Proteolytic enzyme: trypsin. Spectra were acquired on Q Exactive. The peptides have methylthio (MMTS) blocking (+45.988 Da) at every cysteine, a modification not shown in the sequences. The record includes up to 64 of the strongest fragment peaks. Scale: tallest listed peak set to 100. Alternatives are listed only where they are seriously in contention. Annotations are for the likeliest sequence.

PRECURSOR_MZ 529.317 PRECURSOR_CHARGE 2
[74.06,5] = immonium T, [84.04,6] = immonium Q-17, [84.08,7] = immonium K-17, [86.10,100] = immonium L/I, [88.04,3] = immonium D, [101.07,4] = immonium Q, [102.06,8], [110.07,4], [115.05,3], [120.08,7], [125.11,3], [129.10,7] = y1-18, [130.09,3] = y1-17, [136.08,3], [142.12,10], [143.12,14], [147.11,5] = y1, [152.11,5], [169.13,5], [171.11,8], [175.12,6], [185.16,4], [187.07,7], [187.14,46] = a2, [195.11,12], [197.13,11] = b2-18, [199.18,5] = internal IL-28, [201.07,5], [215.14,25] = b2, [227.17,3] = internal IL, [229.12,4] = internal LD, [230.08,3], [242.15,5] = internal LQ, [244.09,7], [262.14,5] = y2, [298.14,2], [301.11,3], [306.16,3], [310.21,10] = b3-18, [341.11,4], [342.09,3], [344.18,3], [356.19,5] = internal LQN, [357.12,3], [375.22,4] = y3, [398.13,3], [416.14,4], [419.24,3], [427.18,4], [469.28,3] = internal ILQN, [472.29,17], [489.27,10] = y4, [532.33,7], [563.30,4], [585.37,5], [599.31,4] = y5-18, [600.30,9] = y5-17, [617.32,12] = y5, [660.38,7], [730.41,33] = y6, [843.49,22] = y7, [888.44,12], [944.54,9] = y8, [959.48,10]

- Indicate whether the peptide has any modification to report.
  The answer is no.

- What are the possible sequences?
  {"LTILQNLDK": "99%"}

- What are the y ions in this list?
  y1, y2, y3, y4, y5, y6, y7 and y8.